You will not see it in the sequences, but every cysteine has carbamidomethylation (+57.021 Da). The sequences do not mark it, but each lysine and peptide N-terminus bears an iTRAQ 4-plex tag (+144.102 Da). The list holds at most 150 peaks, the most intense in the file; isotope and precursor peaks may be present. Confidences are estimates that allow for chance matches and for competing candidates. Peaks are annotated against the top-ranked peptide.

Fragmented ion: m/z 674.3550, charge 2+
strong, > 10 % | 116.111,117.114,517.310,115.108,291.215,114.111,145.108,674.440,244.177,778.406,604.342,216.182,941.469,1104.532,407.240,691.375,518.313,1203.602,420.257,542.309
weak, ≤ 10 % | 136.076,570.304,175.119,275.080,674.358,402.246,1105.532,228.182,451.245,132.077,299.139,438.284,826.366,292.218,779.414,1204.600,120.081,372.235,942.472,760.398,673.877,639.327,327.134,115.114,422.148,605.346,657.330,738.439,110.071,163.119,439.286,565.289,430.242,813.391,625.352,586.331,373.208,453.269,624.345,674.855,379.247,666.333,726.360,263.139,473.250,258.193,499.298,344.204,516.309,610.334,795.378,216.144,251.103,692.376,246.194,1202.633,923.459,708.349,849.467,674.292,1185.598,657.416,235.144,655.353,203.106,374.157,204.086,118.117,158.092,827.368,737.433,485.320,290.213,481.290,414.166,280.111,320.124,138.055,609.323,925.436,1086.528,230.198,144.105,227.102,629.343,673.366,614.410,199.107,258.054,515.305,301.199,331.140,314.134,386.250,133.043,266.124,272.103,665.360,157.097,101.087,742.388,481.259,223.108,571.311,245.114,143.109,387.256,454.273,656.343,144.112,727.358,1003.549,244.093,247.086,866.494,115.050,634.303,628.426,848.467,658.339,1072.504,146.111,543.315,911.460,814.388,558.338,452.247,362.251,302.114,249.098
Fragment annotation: 291.215 y(1) +K | 420.257 y(2) +E | 517.310 y(3) +P | 604.342 y(4) +S | 691.375 y(5) +S | 778.406 y(6) +S | 941.469 y(7) +Y | 1104.532 y(8) +Y | 244.177 b(1) +V | 407.240 b(2) +Y | 570.304 b(3) +Y | 657.330 b(4) +S | 402.246 y(2)-H2O | 499.298 y(3)-H2O | 586.331 y(4)-H2O | 760.398 y(6)-H2O | 923.459 y(7)-H2O | 1086.528 y(8)-H2O | 639.327 b(4)-H2O | 726.360 b(5)-H2O | 813.391 b(6)-H2O | 216.182 a(1) | 379.247 a(2) | 542.309 a(3) | 629.343 a(4) | 674.358 prec 2+ | 199.107 int PE-CO | 223.108 int YS-CO | 227.102 int PE | 251.103 int YS | 299.139 int YY-CO | 314.134 int SPE | 327.134 int YY | 414.166 int YYS | 136.076 imm. Y | 145.108 intact tag | 114.111 reporter | 115.108 reporter | 115.114 reporter | 116.111 reporter | 117.114 reporter | 118.117 reporter isotope | 146.111 intact tag isotope | 292.218 y(1) isotope | 518.313 y(3) isotope | 543.315 a(3) isotope | 571.311 b(3) isotope | 605.346 y(4) isotope | 658.339 b(4) isotope | 674.855 prec 2+ isotope | 692.376 y(5) isotope | 727.358 b(5)-H2O isotope | 779.414 y(6) isotope | 814.388 b(6)-H2O isotope | 942.472 y(7) isotope | 1105.532 y(8) isotope
First choice: VYYSSSPEK
Certainty: confident
Matched intensity: 76% | Bonds covered: 8 of 8 | Stretches of unproven order: none

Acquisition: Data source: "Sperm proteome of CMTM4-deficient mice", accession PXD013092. Sampled organism(s): Mus musculus. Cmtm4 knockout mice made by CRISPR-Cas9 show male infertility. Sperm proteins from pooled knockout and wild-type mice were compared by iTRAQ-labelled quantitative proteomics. Conditions of this sample: material: sperm; itraq mix: Cmtm4 knockout and wild type. enzyme=trypsin. These spectra were measured on Q Exactive.